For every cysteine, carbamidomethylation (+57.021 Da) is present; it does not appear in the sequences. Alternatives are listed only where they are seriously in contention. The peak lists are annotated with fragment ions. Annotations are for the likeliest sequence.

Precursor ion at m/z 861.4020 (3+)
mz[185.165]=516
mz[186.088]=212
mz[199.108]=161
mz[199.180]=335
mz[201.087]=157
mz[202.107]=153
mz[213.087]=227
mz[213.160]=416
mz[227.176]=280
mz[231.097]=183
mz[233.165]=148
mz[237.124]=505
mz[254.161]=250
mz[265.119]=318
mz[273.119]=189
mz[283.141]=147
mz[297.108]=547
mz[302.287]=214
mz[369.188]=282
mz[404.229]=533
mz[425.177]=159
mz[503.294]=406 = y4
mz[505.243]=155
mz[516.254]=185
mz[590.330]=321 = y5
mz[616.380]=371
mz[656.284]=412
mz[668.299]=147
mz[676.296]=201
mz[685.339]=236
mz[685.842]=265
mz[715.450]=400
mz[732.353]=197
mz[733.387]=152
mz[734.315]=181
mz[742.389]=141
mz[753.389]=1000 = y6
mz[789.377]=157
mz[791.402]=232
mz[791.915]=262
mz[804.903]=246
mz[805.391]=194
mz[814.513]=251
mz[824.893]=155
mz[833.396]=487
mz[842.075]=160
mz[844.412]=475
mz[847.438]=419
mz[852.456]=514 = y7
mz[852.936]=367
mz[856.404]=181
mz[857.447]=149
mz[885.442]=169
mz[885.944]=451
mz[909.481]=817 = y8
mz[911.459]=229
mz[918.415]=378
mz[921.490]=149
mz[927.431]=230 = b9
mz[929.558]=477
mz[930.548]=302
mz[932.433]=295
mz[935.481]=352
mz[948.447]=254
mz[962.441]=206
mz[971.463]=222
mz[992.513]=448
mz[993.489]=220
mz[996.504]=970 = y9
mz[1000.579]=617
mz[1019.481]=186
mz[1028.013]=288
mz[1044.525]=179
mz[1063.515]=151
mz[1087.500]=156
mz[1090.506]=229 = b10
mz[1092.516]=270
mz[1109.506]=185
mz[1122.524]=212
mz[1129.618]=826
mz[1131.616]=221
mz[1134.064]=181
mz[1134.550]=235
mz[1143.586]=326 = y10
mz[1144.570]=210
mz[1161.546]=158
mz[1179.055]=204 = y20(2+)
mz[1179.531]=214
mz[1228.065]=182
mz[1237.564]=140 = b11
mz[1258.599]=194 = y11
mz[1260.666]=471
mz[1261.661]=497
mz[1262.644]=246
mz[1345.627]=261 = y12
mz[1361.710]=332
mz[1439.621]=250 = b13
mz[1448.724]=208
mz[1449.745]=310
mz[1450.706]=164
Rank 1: GAPTSQRNDYFSDFSGVYSQISR
Conf.: very high
Lower-ranked matches: n/a
PTMs: none | Elemental formula: C112H164N32O39 | Theoretical neutral mass: 2581.1833 Da | Error: +0.3 ppm | Backbone bonds with an ion: 12 of 22 | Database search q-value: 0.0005 | Measured neutral mass: 2581.184 Da | Termini: one end was not made by the enzyme

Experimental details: The proteins had been digested by trypsin. Mass spectrometer: Q Exactive HF-X. Fragmentation method: HCD.